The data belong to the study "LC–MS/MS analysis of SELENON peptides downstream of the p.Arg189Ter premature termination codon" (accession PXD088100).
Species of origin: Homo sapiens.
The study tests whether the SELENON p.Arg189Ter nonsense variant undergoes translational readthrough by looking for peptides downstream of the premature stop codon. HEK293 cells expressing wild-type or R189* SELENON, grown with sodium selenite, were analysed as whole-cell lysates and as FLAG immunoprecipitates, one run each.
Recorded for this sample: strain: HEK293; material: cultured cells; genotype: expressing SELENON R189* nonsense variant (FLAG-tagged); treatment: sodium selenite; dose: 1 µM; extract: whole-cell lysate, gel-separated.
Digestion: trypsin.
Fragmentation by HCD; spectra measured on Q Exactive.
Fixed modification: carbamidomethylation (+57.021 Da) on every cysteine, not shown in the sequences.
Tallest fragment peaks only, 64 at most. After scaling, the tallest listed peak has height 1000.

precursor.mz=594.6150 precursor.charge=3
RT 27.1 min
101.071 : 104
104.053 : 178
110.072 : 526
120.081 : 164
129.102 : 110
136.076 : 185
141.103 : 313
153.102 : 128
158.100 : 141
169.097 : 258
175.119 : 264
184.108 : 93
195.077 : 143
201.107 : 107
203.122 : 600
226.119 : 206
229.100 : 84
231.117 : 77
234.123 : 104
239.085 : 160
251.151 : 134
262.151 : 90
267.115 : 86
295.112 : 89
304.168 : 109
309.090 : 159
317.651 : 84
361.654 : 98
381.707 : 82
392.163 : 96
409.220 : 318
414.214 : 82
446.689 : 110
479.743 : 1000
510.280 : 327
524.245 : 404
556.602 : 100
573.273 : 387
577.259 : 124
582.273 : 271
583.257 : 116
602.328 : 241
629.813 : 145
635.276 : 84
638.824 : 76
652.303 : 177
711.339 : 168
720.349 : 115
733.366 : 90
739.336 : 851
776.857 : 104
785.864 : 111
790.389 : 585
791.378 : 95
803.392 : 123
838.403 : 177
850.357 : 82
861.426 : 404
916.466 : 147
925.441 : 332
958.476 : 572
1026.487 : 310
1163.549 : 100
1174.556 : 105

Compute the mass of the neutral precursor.
Evaluating 3 × (m/z − 1.00728) gives 1780.823 Da.

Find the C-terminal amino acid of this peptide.
Arginine (R)

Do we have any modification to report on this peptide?
Nope.

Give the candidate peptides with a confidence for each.
1. NPMYIHTSVSQDFSR 99%

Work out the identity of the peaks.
[(101.071, "immonium Q"), (104.053, "immonium M"), (110.072, "immonium H"), (120.081, "immonium F"), (136.076, "immonium Y"), (175.119, "y(1)"), (184.108, "a(2)"), (195.077, "b(2)-NH3"), (201.107, "int(PM-CO)"), (229.100, "int(PM)"), (251.151, "int(IH)"), (262.151, "y(2)"), (267.115, "int(MY-CO)"), (295.112, "int(MY)"), (317.651, "y(5)-H2O²⁺"), (361.654, "y(6)-NH3²⁺"), (392.163, "int(PMY)"), (409.220, "y(3)"), (414.214, "int(YIH)"), (524.245, "y(4)"), (556.602, "y(14)³⁺"), (573.273, "y(10)-H2O²⁺"), (582.273, "y(10)²⁺"), (629.813, "y(11)-H2O²⁺"), (635.276, "y(5)-NH3"), (638.824, "y(11)²⁺"), (652.303, "y(5)"), (711.339, "y(12)-H2O²⁺"), (720.349, "y(12)²⁺"), (739.336, "y(6)"), (776.857, "y(13)-H2O²⁺"), (785.864, "y(13)²⁺"), (838.403, "y(7)"), (925.441, "y(8)"), (1026.487, "y(9)"), (1163.549, "y(10)")]
Likely co-fragmented peptide: MVPAGMGAGLER, 2+, precursor 594.80. Ions: b(2) 231.117, y(6) 602.328, y(7) 733.366, y(8) 790.389, y(9) 861.426, y(10) 958.476